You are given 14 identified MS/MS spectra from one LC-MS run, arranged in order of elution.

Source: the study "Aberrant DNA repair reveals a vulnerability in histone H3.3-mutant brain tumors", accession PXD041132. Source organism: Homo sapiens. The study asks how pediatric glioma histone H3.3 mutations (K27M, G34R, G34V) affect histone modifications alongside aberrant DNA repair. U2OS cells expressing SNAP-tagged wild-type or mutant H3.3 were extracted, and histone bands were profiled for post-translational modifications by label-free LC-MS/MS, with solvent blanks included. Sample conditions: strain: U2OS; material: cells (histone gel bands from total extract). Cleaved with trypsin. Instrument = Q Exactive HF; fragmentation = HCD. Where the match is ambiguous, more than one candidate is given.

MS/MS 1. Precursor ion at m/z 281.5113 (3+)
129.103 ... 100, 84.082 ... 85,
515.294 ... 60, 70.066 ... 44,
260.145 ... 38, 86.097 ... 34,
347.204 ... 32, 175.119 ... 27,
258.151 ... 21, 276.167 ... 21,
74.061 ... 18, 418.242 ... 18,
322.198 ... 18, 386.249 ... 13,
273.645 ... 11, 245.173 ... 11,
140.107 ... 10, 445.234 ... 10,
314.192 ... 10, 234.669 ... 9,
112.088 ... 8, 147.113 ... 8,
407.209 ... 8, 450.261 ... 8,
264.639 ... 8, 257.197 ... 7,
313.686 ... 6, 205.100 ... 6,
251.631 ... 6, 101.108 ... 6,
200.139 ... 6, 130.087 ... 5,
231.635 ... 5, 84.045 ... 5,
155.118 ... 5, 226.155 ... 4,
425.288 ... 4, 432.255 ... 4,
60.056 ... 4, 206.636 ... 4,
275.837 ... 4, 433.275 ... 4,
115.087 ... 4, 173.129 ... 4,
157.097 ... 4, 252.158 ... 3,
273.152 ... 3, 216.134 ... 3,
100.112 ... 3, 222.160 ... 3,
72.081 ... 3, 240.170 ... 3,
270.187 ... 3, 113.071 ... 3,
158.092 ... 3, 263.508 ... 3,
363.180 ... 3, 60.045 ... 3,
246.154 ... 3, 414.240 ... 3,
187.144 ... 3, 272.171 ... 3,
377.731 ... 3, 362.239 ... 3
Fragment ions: 84.082 [imm K-NH3], 515.294 [y5], 70.066 [imm P], 347.204 [y3], 175.119 [y1], 258.151 [y5++], 276.167 [y2], 74.061 [imm T], 418.242 [y4], 322.198 [y6++], 386.249 [y7++], 112.088 [imm R-NH3], 313.686 [y6-NH3++], 101.108 [imm K], 200.139 [b2], 425.288 [b4], 275.837 [prec-NH3+++], 158.092 [y1-NH3], 377.731 [y7-NH3++]
Shortlist:
1) AKKPAATR	firm

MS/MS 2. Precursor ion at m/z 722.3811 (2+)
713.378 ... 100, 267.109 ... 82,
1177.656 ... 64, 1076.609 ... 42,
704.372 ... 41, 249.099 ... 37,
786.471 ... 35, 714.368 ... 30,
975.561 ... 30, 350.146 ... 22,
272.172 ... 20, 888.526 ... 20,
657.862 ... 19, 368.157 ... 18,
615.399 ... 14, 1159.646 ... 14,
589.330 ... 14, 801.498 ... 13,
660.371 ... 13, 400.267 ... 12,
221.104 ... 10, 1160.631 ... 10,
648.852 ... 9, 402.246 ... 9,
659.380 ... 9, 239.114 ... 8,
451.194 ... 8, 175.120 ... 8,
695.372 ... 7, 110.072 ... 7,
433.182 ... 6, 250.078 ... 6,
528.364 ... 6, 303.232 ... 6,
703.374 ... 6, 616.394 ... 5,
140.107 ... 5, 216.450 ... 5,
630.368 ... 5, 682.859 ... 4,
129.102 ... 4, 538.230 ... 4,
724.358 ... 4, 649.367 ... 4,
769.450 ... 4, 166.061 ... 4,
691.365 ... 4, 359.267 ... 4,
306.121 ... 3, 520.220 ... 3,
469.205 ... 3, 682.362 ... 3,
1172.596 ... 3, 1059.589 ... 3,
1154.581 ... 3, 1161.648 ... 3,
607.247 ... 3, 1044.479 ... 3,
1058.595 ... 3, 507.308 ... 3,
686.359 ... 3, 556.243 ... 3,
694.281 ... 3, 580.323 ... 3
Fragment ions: 713.378 [prec-H2O++], 267.109 [b2], 1177.656 [y11], 1076.609 [y10], 249.099 [b2-H2O], 975.561 [y9], 350.146 [b3-H2O], 272.172 [y2], 888.526 [y8], 657.862 [y12++], 368.157 [b3], 615.399 [y5], 1159.646 [y11-H2O], 589.330 [y11++], 801.498 [y7], 400.267 [y3], 1160.631 [y11-NH3], 648.852 [y12-H2O++], 239.114 [a2], 451.194 [b4-H2O], 175.120 [y1], 110.072 [imm H], 528.364 [y4], 538.230 [b5-H2O], 469.205 [b4], 1172.596 [b11], 1059.589 [y10-NH3], 1154.581 [b11-H2O], 1058.595 [y10-H2O], 556.243 [b5], 580.323 [y11-H2O++]
Shortlist:
1) EHTTSSSVSKKPR	firm

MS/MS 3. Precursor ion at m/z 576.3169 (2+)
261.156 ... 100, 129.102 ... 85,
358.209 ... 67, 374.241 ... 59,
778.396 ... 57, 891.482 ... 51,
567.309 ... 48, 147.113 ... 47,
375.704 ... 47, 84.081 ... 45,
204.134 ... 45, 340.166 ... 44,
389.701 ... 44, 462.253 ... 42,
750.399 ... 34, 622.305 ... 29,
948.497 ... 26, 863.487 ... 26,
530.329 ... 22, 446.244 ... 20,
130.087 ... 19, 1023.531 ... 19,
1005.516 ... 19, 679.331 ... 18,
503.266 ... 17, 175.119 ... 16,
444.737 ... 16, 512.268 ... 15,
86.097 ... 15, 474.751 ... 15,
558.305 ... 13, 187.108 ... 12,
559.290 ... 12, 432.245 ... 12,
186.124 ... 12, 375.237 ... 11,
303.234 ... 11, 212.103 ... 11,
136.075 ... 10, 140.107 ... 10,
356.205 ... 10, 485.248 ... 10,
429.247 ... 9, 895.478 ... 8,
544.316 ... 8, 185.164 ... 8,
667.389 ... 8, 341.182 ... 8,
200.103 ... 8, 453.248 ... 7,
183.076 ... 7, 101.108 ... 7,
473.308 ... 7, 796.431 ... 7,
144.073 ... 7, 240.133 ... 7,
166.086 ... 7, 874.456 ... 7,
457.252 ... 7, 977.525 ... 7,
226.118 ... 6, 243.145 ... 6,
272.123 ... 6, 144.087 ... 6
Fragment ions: 261.156 [y3], 129.102 [y1-H2O], 374.241 [y4], 778.396 [b7], 891.482 [b8], 567.309 [prec-H2O++], 147.113 [y1], 84.081 [imm K-NH3], 204.134 [y2], 340.166 [b6++], 389.701 [b7++], 750.399 [a7], 622.305 [b5], 948.497 [b9], 863.487 [a8], 530.329 [y6], 446.244 [b8++], 130.087 [y1-NH3], 1005.516 [b10], 679.331 [b6], 503.266 [b10++], 86.097 [imm L/I], 474.751 [b9++], 187.108 [y2-NH3], 186.124 [y2-H2O], 356.205 [b3], 485.248 [b4], 667.389 [y7], 200.103 [b2], 183.076 [b2-NH3], 101.108 [imm K], 473.308 [y5], 796.431 [y8], 874.456 [b8-NH3], 457.252 [a4], 977.525 [a10], 243.145 [y3-H2O]
Shortlist:
1) AQREHGVLGGK	firm

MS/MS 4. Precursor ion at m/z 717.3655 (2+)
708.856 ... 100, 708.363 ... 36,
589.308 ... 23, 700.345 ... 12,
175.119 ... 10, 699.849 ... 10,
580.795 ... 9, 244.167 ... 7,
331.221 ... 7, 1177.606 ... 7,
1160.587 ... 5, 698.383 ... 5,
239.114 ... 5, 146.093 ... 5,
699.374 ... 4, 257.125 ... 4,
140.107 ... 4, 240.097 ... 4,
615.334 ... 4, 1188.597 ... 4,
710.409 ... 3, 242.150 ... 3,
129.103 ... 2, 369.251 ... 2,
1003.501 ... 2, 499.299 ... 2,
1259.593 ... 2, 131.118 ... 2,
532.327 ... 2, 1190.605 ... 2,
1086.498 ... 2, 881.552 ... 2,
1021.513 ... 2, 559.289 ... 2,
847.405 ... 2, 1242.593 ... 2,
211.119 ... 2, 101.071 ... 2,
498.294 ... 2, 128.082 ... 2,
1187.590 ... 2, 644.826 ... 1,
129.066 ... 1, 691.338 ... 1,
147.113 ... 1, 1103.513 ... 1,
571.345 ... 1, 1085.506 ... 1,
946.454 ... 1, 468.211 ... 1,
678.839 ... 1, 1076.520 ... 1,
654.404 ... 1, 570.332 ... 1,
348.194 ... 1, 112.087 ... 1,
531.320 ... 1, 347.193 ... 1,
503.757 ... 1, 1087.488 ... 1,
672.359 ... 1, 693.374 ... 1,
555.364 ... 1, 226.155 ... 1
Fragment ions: 708.856 [prec-NH3++], 708.363 [prec-H2O++], 589.308 [y10++], 175.119 [y1], 580.795 [y10-NH3++], 331.221 [y2], 1177.606 [y10], 1160.587 [y10-NH3], 239.114 [b2-H2O], 257.125 [b2], 240.097 [b2-NH3], 710.409 [y5], 1086.498 [b10-NH3], 1242.593 [b11-NH3], 101.071 [a1], 644.826 [y11-NH3++], 1103.513 [b10], 1085.506 [b10-H2O], 468.211 [int PGPSE], 112.087 [imm R-NH3], 503.757 [y8-NH3++], 693.374 [y5-NH3]
Shortlist:
1) QQPGPSEHIERR	good

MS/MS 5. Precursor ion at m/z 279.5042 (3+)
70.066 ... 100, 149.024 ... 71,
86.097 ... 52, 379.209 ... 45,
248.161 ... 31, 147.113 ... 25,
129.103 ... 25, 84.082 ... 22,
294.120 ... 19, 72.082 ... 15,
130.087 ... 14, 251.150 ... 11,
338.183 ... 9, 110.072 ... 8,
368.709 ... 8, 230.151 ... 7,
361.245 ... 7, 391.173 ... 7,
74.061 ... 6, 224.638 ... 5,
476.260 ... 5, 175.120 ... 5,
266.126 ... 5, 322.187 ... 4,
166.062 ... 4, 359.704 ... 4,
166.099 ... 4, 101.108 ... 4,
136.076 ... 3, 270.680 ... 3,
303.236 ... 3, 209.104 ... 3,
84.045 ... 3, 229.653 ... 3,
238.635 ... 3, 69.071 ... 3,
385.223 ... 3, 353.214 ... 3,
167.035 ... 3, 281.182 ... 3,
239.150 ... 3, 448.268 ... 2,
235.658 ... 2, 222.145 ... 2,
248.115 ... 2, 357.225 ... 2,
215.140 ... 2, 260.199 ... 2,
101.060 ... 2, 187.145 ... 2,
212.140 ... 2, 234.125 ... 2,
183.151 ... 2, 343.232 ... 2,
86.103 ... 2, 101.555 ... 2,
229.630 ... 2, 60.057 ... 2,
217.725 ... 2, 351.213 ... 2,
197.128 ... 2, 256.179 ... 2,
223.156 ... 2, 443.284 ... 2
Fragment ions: 70.066 [imm P], 86.097 [imm L/I], 379.209 [b4], 248.161 [y2], 147.113 [y1], 129.103 [y1-H2O], 84.082 [imm K-NH3], 130.087 [y1-NH3], 251.150 [b2], 110.072 [imm H], 230.151 [y2-H2O], 361.245 [y3], 74.061 [y1++], 476.260 [b5], 266.126 [int HAG], 322.187 [b3], 101.108 [imm K], 209.104 [int HA], 229.653 [y4++], 238.635 [b5++], 448.268 [a5], 215.140 [int IT], 187.145 [int IT-CO], 343.232 [y3-H2O], 229.630 [b5-H2O++], 351.213 [a4], 197.128 [int IT-H2O], 223.156 [a2]
Shortlist:
1) IHAGPITK	firm

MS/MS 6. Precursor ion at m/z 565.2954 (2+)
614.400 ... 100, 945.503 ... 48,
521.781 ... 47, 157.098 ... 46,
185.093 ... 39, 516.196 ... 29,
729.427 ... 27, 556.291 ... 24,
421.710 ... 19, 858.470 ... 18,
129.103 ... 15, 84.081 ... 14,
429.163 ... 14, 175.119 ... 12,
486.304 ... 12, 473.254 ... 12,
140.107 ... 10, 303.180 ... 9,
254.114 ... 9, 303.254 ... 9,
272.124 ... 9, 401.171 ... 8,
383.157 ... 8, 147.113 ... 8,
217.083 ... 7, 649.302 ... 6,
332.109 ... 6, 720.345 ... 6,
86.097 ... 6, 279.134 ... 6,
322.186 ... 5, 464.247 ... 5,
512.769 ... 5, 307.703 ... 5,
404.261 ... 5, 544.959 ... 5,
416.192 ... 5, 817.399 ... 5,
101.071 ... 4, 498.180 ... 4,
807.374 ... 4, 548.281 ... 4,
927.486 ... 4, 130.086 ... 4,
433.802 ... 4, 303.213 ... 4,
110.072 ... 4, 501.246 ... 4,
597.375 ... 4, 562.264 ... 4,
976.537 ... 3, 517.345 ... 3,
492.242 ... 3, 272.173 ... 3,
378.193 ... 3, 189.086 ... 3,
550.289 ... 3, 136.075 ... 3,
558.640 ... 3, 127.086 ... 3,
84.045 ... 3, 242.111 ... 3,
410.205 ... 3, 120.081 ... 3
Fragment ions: 614.400 [y5], 945.503 [y8], 521.781 [y9++], 157.098 [a2], 185.093 [b2], 516.196 [b5], 729.427 [y6], 556.291 [prec-H2O++], 858.470 [y7], 129.103 [y1-H2O], 84.081 [imm K-NH3], 429.163 [int PSED], 473.254 [y8++], 254.114 [b3-H2O], 272.124 [b3], 401.171 [b4], 383.157 [b4-H2O], 147.113 [y1], 217.083 [int SE], 332.109 [int SED], 86.097 [imm L/I], 464.247 [y8-H2O++], 307.703 [y5++], 404.261 [y3], 498.180 [b5-H2O], 927.486 [y8-H2O], 130.086 [y1-NH3], 303.213 [y2], 597.375 [y5-NH3], 517.345 [y4], 492.242 [b9++], 189.086 [int SE-CO], 84.045 [imm E-H2O]
Shortlist:
1) SPSEDPLTRK	firm

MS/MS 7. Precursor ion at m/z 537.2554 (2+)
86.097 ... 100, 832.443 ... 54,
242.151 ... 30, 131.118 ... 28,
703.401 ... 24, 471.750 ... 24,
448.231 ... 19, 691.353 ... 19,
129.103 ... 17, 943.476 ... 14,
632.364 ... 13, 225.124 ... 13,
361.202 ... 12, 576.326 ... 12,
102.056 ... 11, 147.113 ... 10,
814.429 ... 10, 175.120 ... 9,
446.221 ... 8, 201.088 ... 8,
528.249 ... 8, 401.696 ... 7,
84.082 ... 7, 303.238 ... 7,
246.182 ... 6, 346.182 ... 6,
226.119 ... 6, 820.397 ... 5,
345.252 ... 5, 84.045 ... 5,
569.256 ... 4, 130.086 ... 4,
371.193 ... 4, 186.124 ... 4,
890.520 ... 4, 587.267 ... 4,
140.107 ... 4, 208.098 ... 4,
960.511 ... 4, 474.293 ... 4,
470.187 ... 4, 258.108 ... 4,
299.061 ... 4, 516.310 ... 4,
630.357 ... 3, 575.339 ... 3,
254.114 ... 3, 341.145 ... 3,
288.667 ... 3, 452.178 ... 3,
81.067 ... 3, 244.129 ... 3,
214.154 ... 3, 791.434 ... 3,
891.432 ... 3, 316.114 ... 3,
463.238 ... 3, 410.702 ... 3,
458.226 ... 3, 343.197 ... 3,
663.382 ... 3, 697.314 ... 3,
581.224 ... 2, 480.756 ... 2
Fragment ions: 448.231 [y3], 691.353 [y5], 361.202 [y2], 576.326 [y4], 102.056 [imm E], 175.120 [y1], 446.221 [y7++], 528.249 [prec-H2O++], 401.696 [y6-H2O++], 84.082 [imm K-NH3], 346.182 [y5++], 226.119 [a3], 820.397 [y6], 84.045 [a1], 254.114 [b3], 288.667 [y4++], 891.432 [y7], 316.114 [int AED], 410.702 [y6++]
Shortlist:
1) [-17.0265]-QAAEDKSWR	firm
Looks chimeric with: IQEAGTEVVK [z=2] - 147.113 [y1], 242.151 [b2], 246.182 [y2], 345.252 [y3], 371.193 [b3], 474.293 [y4], 575.339 [y5], 632.364 [y6], 703.401 [y7], 832.443 [y8]

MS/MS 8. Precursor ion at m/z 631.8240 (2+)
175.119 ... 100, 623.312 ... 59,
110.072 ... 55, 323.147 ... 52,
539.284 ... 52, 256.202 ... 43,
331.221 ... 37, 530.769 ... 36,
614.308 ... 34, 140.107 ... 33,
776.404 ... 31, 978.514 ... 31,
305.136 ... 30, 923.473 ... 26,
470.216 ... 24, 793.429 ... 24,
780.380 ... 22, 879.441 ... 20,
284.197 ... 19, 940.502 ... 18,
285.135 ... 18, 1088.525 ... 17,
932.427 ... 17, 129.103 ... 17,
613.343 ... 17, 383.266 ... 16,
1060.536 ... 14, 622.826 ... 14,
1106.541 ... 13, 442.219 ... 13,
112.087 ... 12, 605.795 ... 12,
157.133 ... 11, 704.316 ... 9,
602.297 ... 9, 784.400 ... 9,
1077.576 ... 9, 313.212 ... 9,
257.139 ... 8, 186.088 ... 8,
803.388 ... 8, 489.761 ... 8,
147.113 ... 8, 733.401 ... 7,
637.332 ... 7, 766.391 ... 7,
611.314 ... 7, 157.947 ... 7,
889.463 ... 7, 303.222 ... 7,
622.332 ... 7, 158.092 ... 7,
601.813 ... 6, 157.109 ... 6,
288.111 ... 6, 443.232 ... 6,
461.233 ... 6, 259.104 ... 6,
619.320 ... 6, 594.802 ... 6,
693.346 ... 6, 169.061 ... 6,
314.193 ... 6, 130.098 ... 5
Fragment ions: 175.119 [y1], 623.312 [prec-NH3++], 110.072 [imm H], 323.147 [b3], 539.284 [y8++], 331.221 [y2], 530.769 [y8-NH3++], 776.404 [y6-NH3], 305.136 [b3-H2O], 923.473 [y7-NH3], 470.216 [b4], 793.429 [y6], 940.502 [y7], 285.135 [int HF], 1088.525 [b9], 932.427 [b8], 613.343 [y5-NH3], 1060.536 [y8-NH3], 442.219 [a4], 112.087 [imm R-NH3], 704.316 [b6], 313.212 [y2-H2O], 257.139 [int HF-CO], 186.088 [b2], 803.388 [b7], 158.092 [a2], 157.109 [y1-H2O], 594.802 [y9-NH3++], 169.061 [b2-NH3], 314.193 [y2-NH3]
Shortlist:
1) GQHFYAVERR	firm

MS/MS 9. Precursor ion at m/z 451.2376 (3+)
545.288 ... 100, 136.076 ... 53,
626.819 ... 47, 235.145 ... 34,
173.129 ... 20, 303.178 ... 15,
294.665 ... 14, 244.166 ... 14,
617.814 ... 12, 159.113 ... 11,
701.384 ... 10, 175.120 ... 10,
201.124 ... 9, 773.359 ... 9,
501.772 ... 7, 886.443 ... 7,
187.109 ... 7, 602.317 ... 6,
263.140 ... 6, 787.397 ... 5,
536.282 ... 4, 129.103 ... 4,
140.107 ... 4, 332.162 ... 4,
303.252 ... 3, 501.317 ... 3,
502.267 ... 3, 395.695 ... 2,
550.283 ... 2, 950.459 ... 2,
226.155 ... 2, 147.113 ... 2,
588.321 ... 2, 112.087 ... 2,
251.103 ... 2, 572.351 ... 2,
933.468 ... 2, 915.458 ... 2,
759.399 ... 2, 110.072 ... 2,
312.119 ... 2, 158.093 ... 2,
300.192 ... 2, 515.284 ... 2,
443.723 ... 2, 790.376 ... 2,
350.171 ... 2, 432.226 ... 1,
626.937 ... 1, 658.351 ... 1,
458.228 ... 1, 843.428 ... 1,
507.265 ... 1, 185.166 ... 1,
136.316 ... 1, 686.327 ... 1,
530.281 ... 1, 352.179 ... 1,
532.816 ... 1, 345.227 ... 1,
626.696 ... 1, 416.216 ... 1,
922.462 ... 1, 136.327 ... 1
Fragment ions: 545.288 [y9++], 136.076 [imm Y], 626.819 [y10++], 235.145 [a2], 173.129 [int LS-CO], 303.178 [y2], 294.665 [y4++], 617.814 [y10-H2O++], 159.113 [int SV-CO], 175.120 [y1], 201.124 [int LS], 773.359 [y6-NH3], 501.772 [y8++], 886.443 [y7-NH3], 187.109 [int SV], 263.140 [b2], 536.282 [y9-H2O++], 332.162 [b3-H2O], 395.695 [y6++], 588.321 [y4], 112.087 [imm R-NH3], 251.103 [int YS], 158.093 [y1-NH3], 300.192 [int SVL], 443.723 [y7-NH3++], 790.376 [y6], 350.171 [b3], 432.226 [y3], 686.327 [y5-NH3], 352.179 [y5++]
Shortlist:
1) VYSVLSDREQR	firm

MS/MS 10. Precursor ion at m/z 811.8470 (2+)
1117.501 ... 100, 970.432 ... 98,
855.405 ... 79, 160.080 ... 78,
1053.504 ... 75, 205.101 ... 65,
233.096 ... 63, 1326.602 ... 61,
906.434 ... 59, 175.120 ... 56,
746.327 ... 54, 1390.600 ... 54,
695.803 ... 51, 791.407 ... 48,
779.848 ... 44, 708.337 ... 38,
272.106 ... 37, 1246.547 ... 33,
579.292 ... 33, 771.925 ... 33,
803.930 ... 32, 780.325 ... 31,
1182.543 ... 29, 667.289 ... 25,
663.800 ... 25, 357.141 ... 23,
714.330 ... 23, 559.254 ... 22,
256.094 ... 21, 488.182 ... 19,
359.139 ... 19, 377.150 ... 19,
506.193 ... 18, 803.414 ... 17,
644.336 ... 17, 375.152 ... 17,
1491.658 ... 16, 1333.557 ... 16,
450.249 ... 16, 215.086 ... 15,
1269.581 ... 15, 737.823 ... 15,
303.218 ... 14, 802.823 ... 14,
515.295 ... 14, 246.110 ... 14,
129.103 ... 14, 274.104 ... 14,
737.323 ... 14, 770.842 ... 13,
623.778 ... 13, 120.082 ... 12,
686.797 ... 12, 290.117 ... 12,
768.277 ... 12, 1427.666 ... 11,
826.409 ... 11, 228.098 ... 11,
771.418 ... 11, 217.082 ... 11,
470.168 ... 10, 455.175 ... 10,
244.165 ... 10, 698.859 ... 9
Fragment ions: 1117.501 [y8], 970.432 [y7], 855.405 [y6], 1053.504 [y8-CH4SO], 205.101 [a2], 233.096 [b2], 1326.602 [y11-CH4SO], 906.434 [y7-CH4SO], 175.120 [y1], 746.327 [y12++], 1390.600 [y11], 695.803 [y11++], 791.407 [y6-CH4SO], 779.848 [prec-CH4SO++], 708.337 [y5], 272.106 [b3-H2O], 1246.547 [y9], 579.292 [y4], 1182.543 [y9-CH4SO], 667.289 [y10++], 663.800 [y11-CH4SO++], 714.330 [y12-CH4SO++], 559.254 [y8++], 256.094 [int GSE-H2O], 488.182 [b5-H2O], 359.139 [b4-H2O], 377.150 [b4], 506.193 [b5], 644.336 [y5-CH4SO], 375.152 [int TGSE], 1491.658 [y12], 450.249 [y3], 215.086 [b2-H2O], 1269.581 [y10-CH4SO], 737.823 [y12-H2O++ isotope], 303.218 [y2], 515.295 [y4-CH4SO], 246.110 [int TGS], 274.104 [int GSE], 737.323 [y12-H2O++], 623.778 [y9++], 120.082 [imm F], 686.797 [y11-H2O++], 290.117 [b3], 228.098 [int TGS-H2O], 217.082 [int SE]
Shortlist:
1) MTGSEFDFEEM[+15.9949]KR	firm

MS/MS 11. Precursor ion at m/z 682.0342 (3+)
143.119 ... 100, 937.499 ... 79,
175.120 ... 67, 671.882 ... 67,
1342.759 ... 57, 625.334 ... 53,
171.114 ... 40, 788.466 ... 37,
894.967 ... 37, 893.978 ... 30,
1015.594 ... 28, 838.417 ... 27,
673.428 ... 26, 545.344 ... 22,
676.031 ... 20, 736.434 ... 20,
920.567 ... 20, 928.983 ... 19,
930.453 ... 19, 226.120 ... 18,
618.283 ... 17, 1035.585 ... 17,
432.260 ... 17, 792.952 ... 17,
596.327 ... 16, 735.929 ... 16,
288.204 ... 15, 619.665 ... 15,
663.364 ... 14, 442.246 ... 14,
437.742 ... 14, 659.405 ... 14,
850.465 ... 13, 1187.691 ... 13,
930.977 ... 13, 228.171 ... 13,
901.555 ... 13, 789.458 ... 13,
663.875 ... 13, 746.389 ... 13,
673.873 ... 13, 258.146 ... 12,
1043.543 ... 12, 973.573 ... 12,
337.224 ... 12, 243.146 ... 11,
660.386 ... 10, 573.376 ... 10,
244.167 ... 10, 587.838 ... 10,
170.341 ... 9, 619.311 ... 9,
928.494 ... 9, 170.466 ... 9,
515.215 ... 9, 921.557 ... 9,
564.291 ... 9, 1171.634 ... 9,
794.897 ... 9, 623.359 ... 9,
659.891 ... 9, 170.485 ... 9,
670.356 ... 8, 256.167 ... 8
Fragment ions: 143.119 [a2], 937.499 [y16++], 175.120 [y1], 671.882 [y11++], 1342.759 [y11], 625.334 [y16+++], 171.114 [b2], 788.466 [y6], 893.978 [y15++], 1015.594 [y8], 545.344 [y4], 676.031 [prec-H2O+++], 736.434 [y12++ isotope], 928.983 [y16-NH3++], 432.260 [y3], 792.952 [y13++], 596.327 [y15+++], 735.929 [y12++], 663.364 [y11-NH3++], 850.465 [y14++], 901.555 [y7], 258.146 [b3], 337.224 [y5++], 243.146 [int NK], 928.494 [y16-H2O++], 623.359 [y10++]
Shortlist:
1) GLSSDNKPMVNLDKLKER	firm

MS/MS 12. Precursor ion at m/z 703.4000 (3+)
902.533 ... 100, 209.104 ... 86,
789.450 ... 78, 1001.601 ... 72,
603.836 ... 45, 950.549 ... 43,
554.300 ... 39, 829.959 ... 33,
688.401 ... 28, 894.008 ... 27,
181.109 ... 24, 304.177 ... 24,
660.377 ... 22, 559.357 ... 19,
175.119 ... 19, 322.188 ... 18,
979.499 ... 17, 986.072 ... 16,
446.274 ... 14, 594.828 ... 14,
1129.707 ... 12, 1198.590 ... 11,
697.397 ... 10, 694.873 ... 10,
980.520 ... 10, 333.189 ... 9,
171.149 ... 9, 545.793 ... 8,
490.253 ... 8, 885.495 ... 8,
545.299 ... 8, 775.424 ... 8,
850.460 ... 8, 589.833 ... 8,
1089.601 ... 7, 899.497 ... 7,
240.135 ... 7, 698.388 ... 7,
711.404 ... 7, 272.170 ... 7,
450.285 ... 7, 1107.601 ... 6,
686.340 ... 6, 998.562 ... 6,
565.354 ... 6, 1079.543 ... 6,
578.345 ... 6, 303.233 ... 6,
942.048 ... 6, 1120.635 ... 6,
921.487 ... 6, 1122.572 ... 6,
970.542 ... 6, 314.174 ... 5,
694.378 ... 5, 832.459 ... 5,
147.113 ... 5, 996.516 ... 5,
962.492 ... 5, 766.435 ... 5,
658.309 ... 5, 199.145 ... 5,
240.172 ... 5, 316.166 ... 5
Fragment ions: 902.533 [y8], 209.104 [b2], 789.450 [y7], 1001.601 [y9], 603.836 [b12++], 950.549 [y18++], 554.300 [b11++], 829.959 [y16++], 688.401 [y6], 894.008 [y17++], 181.109 [a2], 304.177 [b3-H2O], 660.377 [b13++], 559.357 [y5], 175.119 [y1], 322.188 [b3], 979.499 [b10], 986.072 [y19++], 446.274 [y4], 594.828 [b12-H2O++], 1129.707 [y10], 697.397 [prec-H2O+++], 333.189 [y3], 490.253 [b10++], 545.299 [b11-H2O++], 775.424 [b15++], 850.460 [b9], 450.285 [b4], 1107.601 [b11], 565.354 [y10++], 578.345 [b6], 316.166 [y3-NH3]
Shortlist:
1) HALKGAGTNEKVLTEIIASR	firm

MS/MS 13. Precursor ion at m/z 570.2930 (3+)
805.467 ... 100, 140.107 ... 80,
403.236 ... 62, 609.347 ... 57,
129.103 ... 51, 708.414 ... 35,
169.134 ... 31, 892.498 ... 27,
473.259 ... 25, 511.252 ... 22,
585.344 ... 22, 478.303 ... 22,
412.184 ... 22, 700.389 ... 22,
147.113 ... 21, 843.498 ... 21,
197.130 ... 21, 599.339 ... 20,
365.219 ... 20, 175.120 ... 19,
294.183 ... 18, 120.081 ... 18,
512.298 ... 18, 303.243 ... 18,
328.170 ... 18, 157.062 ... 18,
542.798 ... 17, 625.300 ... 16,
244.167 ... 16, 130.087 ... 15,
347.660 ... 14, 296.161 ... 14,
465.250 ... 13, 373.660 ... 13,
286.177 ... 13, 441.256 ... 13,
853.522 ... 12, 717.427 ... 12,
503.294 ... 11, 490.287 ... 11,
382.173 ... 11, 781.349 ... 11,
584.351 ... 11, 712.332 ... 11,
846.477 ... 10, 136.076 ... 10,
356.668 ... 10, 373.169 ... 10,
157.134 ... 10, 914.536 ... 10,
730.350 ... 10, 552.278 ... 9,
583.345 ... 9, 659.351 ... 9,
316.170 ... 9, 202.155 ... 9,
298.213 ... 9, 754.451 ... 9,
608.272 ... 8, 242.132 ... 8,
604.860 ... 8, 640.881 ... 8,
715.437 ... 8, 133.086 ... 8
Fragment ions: 805.467 [y7], 403.236 [y7++], 609.347 [y5], 129.103 [y1-H2O], 708.414 [y6], 892.498 [y8], 511.252 [b5-H2O], 478.303 [y4], 412.184 [b4-H2O], 147.113 [y1], 365.219 [y3], 294.183 [y2], 120.081 [imm F], 328.170 [int PVM], 625.300 [b6-H2O], 130.087 [y1-NH3], 441.256 [int PVML], 712.332 [b7-H2O], 356.668 [b7-H2O++], 316.170 [int MLA]
Shortlist:
1) EGKDVNSSSPVMLAFK	firm

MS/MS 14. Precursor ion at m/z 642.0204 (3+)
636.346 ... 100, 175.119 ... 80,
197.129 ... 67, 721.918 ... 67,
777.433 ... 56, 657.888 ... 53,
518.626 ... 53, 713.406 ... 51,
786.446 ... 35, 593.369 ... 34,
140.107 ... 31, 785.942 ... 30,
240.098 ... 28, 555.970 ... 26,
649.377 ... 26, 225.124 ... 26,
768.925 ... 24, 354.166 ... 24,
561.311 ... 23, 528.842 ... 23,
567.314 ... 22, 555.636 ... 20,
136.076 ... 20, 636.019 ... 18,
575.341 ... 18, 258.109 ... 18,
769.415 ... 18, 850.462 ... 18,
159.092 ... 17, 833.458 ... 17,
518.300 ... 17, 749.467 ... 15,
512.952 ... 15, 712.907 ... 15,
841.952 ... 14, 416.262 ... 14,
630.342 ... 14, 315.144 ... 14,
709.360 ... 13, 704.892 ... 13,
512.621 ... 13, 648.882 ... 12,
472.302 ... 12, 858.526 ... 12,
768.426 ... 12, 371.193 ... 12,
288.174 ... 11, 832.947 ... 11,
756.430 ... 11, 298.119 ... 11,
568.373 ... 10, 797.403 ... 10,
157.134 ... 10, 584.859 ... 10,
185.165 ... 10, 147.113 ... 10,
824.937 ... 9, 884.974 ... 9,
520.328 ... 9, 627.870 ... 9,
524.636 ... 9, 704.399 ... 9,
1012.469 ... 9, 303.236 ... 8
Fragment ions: 636.346 [prec-NH3+++], 175.119 [y1], 197.129 [a2], 721.918 [y11++], 777.433 [y12-NH3++], 657.888 [y10++], 713.406 [y11-NH3++], 786.446 [y12++ isotope], 593.369 [y9++], 785.942 [y12++], 240.098 [int EQ-H2O], 649.377 [y10-NH3++], 225.124 [b2], 354.166 [b3], 528.842 [y8++], 567.314 [y13+++], 636.019 [prec-H2O+++], 575.341 [y4], 258.109 [int EQ], 850.462 [y13++], 712.907 [y11-H2O++], 841.952 [y13-NH3++], 648.882 [y10-H2O++], 472.302 [y7++], 371.193 [int LEQ], 288.174 [y4++], 584.859 [y9-NH3++], 520.328 [y8-NH3++]
Shortlist:
1) [-17.0265]-QLEQQEEILRVPFRR	firm